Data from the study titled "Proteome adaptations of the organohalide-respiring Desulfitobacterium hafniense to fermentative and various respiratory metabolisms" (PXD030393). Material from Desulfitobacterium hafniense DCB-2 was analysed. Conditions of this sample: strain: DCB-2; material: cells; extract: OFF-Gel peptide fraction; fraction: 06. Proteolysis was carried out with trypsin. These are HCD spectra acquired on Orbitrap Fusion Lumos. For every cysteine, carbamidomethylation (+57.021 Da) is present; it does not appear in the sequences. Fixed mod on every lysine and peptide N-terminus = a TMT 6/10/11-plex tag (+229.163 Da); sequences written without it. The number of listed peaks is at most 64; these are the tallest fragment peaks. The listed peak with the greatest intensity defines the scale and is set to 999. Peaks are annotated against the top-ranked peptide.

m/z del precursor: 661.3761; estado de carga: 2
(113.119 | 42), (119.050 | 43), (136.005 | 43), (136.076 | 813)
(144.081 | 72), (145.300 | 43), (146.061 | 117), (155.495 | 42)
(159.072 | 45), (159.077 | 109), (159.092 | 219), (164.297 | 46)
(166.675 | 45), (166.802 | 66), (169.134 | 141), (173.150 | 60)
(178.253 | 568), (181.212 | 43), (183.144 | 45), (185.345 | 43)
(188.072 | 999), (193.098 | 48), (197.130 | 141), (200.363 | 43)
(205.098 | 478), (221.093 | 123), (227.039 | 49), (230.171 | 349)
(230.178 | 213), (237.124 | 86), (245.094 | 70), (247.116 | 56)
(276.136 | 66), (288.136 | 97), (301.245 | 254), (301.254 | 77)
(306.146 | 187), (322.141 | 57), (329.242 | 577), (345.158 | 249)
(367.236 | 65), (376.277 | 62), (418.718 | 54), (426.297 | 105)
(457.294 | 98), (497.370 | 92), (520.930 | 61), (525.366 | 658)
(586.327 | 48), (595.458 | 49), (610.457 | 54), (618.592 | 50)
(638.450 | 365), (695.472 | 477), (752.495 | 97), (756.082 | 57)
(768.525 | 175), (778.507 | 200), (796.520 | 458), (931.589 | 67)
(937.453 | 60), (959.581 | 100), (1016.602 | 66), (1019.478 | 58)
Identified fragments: 205.098 -> y1 +W, 306.146 -> y2 +T, 329.242 -> b1 +V, 426.297 -> b2 +P, 525.366 -> b3 +V, 638.450 -> b4 +L, 695.472 -> b5 +G, 796.520 -> b6 +T, 959.581 -> b7 +Y, 1016.602 -> b8 +G, 288.136 -> y2-H2O, 345.158 -> y3-H2O, 778.507 -> b6-H2O, 301.245 -> a1, 497.370 -> a3, 610.457 -> a4, 768.525 -> a6, 931.589 -> a7, 159.077 -> GT internal, 169.134 -> PV-CO internal, 193.098 -> YG-CO internal, 197.130 -> PV internal, 221.093 -> YG internal, 322.141 -> GTY internal, 367.236 -> PVLG internal, 136.076 -> immonium Y, 159.092 -> immonium W, 230.171 -> cleaved tag
Possible identities:
- VPVLGTYGTW [confident]
Modifications: only the fixed ones
Chemical formula: C61[13C]4H97N12[15N]O16
Calculated monoisotopic mass: 1320.7281 Da
Intensity explained: 64%
Cleavages seen: 9 of 9
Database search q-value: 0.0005
From protein: Uroporphyrinogen decarboxylase (URO-D) domain-containing protein (Dhaf_0721, B8FVZ9)
Position in protein: 27-36
Species: Desulfitobacterium hafniense
Residues whose order the peaks leave open: none